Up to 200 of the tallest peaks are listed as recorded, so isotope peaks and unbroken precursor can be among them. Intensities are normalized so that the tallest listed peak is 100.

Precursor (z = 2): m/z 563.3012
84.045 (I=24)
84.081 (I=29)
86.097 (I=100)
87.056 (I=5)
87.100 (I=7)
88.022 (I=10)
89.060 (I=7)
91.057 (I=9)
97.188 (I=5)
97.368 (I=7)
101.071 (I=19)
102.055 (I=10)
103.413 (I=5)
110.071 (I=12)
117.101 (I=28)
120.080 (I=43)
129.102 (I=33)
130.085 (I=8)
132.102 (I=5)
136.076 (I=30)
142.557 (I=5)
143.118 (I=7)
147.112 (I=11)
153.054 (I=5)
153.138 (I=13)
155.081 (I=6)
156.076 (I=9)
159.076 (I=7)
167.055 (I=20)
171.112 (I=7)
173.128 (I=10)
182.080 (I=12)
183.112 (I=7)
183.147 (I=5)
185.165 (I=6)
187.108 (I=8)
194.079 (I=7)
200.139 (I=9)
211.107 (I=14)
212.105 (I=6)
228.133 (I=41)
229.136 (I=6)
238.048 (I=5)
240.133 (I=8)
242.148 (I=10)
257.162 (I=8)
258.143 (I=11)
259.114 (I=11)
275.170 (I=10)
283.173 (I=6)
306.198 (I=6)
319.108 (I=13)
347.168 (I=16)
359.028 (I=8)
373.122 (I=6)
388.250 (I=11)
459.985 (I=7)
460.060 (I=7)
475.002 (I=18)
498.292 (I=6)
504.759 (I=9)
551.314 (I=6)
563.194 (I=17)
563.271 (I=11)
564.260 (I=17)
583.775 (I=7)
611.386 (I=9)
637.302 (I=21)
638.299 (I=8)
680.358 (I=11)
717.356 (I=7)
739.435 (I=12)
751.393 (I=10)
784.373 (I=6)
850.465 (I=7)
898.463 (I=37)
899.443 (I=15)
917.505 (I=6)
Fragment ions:
147.112  y1 +K
275.170  y2 +Q
388.250  y3 +I
551.314  y4 +Y
680.358  y5 +E
751.393  y6 +A
898.463  y7 +F
228.133  b2 +VQ
129.102  y1-18
130.085  y1-17
257.162  y2-18
258.143  y2-17
504.759  y8-18(2+)
211.107  b2-17
200.139  a2
347.168  QFA internal
84.045  E-18 immonium
84.081  K-17 immonium
86.097  L/I immonium
101.071  Q immonium
102.055  E immonium
120.080  F immonium
136.076  Y immonium
87.100  L/I immonium M+1
229.136  b2 M+1
Candidates: {"VQFAEYIQK": "99%"}
Modifications: none | Bond coverage: 7 of 8 | Protein: Proteasome subunit beta type-2 (PSMB2, P49721) | Protein positions: 54-62 | Protein's organism: Homo sapiens | Observed mass: 1124.588 Da

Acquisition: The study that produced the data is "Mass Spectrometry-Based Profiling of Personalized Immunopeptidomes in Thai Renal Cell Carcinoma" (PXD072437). Sample: Homo sapiens. Sample details: material: kidney tumour tissue; clinical group: renal cell carcinoma; extract: HLA class I immunopeptides (W6/32 immunoprecipitation); fraction: 3. Sample preparation did not include digestion with a protease. The experiment used Q Exactive HF as its mass spectrometer.